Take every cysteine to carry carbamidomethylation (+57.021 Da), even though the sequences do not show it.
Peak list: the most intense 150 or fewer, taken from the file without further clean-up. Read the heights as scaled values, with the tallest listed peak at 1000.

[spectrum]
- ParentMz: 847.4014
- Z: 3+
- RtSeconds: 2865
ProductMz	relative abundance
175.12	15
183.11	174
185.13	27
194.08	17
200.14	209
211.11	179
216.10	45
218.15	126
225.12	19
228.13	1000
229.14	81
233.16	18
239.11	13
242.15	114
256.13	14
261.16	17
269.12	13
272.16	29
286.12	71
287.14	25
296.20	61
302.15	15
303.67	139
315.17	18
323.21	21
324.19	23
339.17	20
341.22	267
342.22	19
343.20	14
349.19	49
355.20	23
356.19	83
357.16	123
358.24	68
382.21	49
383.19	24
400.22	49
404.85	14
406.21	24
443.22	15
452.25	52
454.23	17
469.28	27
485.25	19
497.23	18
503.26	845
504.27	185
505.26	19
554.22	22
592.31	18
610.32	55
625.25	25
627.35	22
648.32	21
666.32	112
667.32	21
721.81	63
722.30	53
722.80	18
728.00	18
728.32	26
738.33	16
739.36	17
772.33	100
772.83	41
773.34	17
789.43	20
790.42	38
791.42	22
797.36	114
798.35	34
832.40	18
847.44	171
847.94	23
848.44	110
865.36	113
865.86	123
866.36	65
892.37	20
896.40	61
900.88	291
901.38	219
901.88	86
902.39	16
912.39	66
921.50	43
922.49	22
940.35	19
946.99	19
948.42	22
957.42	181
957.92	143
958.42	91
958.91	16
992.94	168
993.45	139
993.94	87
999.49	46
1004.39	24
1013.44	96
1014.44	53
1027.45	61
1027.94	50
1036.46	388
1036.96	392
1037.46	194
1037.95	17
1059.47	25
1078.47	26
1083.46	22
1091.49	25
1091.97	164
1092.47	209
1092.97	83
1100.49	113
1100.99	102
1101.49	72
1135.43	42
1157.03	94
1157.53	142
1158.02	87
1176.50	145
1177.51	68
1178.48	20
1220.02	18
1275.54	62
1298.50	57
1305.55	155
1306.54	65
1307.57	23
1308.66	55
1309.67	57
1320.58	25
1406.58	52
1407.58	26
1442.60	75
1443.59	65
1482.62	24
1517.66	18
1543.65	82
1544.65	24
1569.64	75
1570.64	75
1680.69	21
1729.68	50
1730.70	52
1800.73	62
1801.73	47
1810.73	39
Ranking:
- LNLQSAIAGETHEYTDMYPGMAK (0.99)
Elemental formula: C110H170N28O37S2; Theoretical neutral mass: 2539.1723 Da; Explained intensity: 77%; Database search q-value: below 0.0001; Precursor neutral mass: 2539.182 Da
Matched peaks:
185.13	internal-AI
200.14	a2
211.11	b2-17
216.10	internal-QS
218.15	y2
228.13	b2
229.14	b2 M+1
239.11	internal-TH
242.15	internal-LQ
269.12	internal-QSA-18
272.16	internal-SAI
286.12	internal-PGM
287.14	internal-QSA
323.21	b3-18
324.19	b3-17
341.22	b3
342.22	b3 M+1
343.20	internal-SAIA
349.19	y3
356.19	internal-NLQ
357.16	internal-PGMA
400.22	internal-LQSA
406.21	y4
443.22	internal-NLQS
452.25	b4-17
469.28	b4
503.26	y5
504.27	y5 M+1
610.32	b6-17
627.35	b6
666.32	y6
667.32	y6 M+1
721.81	y12^2
722.30	y12^2 M+1
722.80	y12^2 M+2
772.33	y13^2
772.83	y13^2 M+1
773.34	y13^2 M+2
797.36	y7
865.36	y15^2
865.86	y15^2 M+1
866.36	y15^2 M+2
892.37	y16-17^2
900.88	y16^2
901.38	y16^2 M+1
901.88	y16^2 M+2
912.39	y8
948.42	y17-18^2
957.42	y17^2
957.92	y17^2 M+1
958.42	y17^2 M+2
958.91	y17^2 M+3
992.94	y18^2
993.45	y18^2 M+1
993.94	y18^2 M+2
1013.44	y9
1014.44	y9 M+1
1027.45	y19-18^2
1027.94	y19-18^2 M+1
1036.46	y19^2
1036.96	y19^2 M+1
1037.46	y19^2 M+2
1059.47	b19-17^2
1091.49	y20-18^2
1091.97	y20-17^2
1092.47	y20-17^2 M+1
1092.97	y20-17^2 M+2
1100.49	y20^2
1100.99	y20^2 M+1
1101.49	y20^2 M+2
1157.03	y21^2
1157.53	y21^2 M+1
1176.50	y10
1177.51	y10 M+1
1305.55	y11
1306.54	y11 M+1
1442.60	y12
1543.65	y13
1544.65	y13 M+1

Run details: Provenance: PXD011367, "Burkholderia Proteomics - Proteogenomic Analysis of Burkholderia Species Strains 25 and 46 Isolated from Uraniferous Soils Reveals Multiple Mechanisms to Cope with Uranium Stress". The sample originates from Burkholderia sp. H5.7(2011). Experimental condition: strain: SRS-46; genome: SAMN08567954; material: cells; treatment: untreated (no uranium); dose: 0 µM uranium; time: 1 day; medium: 4 M medium with 0.04% yeast extract. The sample was digested using trypsin. MS used: Q Exactive.